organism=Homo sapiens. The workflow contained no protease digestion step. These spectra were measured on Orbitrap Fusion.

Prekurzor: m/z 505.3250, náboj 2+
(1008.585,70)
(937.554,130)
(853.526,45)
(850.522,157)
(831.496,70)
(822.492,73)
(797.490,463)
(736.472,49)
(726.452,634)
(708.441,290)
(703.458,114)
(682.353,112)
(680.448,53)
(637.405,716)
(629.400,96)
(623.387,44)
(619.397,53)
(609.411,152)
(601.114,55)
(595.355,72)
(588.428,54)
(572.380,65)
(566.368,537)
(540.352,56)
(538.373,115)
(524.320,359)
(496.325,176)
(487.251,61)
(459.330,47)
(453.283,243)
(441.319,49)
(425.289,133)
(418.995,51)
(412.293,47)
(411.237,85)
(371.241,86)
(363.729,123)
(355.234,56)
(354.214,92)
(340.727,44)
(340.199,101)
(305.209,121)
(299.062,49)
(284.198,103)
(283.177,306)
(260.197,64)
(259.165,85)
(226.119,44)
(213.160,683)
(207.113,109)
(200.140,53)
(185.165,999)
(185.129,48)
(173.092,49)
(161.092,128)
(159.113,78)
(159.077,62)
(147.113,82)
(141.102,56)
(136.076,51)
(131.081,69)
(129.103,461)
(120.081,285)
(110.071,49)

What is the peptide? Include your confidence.
1. IVAPGKGILAA 0.99

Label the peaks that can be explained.
161.092 is y2, 572.380 is y6, 629.400 is y7, 726.452 is y8, 363.729 is y8^2, 797.490 is y9, 213.160 is b2, 284.198 is b3, 566.368 is b6, 623.387 is b7, 736.472 is b8, 185.165 is a2, 538.373 is a6, 496.325 is p-H2O^2, 185.129 is int. LA, 226.119 is int. APG, 283.177 is int. PGK, 340.199 is int. PGKG, 354.214 is int. APGK, 355.234 is int. GILA, 412.293 is int. KGIL, 453.283 is int. PGKGI

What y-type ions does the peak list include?
y2, y6, y7, y8 and y9.